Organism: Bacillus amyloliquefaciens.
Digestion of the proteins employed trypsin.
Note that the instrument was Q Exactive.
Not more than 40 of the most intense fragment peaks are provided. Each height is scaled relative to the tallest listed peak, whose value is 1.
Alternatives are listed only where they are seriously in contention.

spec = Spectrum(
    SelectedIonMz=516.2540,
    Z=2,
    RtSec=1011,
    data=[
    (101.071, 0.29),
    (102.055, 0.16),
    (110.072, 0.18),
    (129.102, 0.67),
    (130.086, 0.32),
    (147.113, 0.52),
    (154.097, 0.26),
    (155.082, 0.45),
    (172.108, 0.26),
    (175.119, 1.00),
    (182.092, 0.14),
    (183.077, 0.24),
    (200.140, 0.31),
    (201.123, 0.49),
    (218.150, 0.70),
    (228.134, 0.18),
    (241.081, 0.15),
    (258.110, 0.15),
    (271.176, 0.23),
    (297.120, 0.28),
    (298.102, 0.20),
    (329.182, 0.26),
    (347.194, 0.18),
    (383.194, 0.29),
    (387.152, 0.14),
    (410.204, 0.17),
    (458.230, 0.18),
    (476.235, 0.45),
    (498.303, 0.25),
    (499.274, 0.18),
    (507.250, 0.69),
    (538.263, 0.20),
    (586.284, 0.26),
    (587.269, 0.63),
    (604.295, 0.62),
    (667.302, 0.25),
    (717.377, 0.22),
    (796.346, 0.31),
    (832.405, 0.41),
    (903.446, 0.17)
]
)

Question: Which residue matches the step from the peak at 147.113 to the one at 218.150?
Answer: The interval measures 71.037 and matches alanine (A), residue mass 71.037.

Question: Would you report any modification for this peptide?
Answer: No, none to report.

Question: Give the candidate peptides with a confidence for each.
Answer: {"QADIQEEAK": "99%"}

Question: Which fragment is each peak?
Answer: 101.071 = a1+ | 102.055 = imm. E | 129.102 = y1-H2O+ | 130.086 = y1-NH3+ | 147.113 = y1+ | 172.108 = a2+ | 182.092 = b2-H2O+ | 183.077 = b2-NH3+ | 200.140 = y2-H2O+ | 201.123 = y2-NH3+ | 218.150 = y2+ | 258.110 = QE internal | 297.120 = b3-H2O+ | 298.102 = b3-NH3+ | 329.182 = y3-H2O+ | 347.194 = y3+ | 387.152 = QEE internal | 410.204 = b4-H2O+ | 476.235 = y4+ | 507.250 = precursor-H2O++ | 538.263 = b5-H2O+ | 586.284 = y5-H2O+ | 587.269 = y5-NH3+ | 604.295 = y5+ | 667.302 = b6-H2O+ | 717.377 = y6+ | 796.346 = b7-H2O+ | 832.405 = y7+ | 903.446 = y8+

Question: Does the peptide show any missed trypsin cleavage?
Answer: None.

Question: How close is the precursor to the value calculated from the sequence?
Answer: Error in ppm: +0.3 (calculated m/z 516.2538).

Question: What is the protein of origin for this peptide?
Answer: Glycine--tRNA ligase beta subunit (glyS, A0AAP7TAK8), residues 65 to 73.